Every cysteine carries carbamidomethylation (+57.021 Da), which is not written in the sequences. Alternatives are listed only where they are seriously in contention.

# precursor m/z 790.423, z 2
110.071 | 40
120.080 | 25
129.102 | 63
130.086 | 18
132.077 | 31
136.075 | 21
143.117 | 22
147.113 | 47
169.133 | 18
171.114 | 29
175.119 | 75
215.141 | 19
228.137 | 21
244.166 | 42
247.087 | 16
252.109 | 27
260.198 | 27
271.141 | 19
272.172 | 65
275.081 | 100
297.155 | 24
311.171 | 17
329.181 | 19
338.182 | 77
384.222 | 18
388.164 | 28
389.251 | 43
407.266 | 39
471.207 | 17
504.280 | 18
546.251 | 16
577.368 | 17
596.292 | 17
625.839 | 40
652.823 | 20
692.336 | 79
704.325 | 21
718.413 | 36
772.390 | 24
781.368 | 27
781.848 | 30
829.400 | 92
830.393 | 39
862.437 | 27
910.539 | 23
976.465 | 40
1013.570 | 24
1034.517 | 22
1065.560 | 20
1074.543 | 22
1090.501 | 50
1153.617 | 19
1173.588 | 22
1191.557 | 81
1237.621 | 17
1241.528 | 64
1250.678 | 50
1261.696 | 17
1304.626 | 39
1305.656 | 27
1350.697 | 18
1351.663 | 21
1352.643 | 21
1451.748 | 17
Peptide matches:
* KTLYNNQPVDFLK (prob. 99%)
Share of listed intensity explained: 22%
Bond coverage: 8 of 12
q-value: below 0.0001
Precursor neutral mass: 1578.831 Da
Order not fixed by the main ion series: N5-Q7, P8-D10
Peak annotations: F immonium at 120.080 | y1-H2O+ at 129.102 | y1-NH3+ at 130.086 | Y immonium at 136.075 | y1+ at 147.113 | y2+ at 260.198 | y3-H2O+ at 389.251 | y3+ at 407.266 | y4-H2O+ at 504.280 | y6+ at 718.413 | b7+ at 862.437 | y9+ at 1074.543 | b10+ at 1173.588 | y10+ at 1237.621 | y11+ at 1350.697 | y12+ at 1451.748

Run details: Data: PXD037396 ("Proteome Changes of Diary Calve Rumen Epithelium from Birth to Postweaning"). This one is from Bos taurus. Rumen epithelium ground in liquid nitrogen, lysed in urea buffer, reduced, alkylated, acetone precipitated, trypsin digested and C18 desalted. Label-free nanoLC-MS/MS on a C18 column with a Q Exactive HF, data-dependent top-40 HCD. Conditions of this sample: strain: Holstein; material: rumen epithelium. Peptides were produced with trypsin as the protease. Spectra were acquired by HCD fragmentation; the instrument was Q Exactive HF.